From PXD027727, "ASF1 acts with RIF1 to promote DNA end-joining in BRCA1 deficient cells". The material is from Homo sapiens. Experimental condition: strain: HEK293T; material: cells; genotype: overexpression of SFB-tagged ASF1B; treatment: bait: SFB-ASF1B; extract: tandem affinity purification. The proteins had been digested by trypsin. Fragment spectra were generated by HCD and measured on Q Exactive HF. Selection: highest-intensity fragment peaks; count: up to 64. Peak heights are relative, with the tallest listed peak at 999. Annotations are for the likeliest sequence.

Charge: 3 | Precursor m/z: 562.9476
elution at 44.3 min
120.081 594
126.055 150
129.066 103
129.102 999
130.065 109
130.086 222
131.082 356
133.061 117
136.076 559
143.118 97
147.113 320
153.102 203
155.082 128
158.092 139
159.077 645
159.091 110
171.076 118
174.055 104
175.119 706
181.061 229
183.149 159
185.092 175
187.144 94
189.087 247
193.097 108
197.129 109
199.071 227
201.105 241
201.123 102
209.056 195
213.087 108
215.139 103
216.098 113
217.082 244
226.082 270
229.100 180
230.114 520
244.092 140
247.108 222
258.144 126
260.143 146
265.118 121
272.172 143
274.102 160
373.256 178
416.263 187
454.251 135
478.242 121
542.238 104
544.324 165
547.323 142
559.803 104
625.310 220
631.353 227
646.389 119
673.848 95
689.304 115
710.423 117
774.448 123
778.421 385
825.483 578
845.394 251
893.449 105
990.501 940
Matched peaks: 175.119 y1; 416.263 y3; 544.324 y4; 631.353 y5; 778.421 y6; 893.449 y7; 990.501 y8; 559.803 y9 2+; 673.848 y11 2+; 244.092 b2; 158.092 y1-NH3; 226.082 b2-H2O; 216.098 a2; 454.251 int. PPMK; 120.081 F immonium
Peptide candidates:
1. ENPPMKPDFSQLQR, probability 0.99
Formula: C73H115N21O23S | Calculated monoisotopic mass: 1685.8195 Da | Error: +0.8 ppm | Backbone bonds with an ion: 10 of 13 | From protein: Histone chaperone ASF1B (ASF1B, Q9NVP2) | Residues: 124-137 | Protein's organism: Homo sapiens | Order not fixed by the main ion series: E1-N2, P4-M5, L12-Q13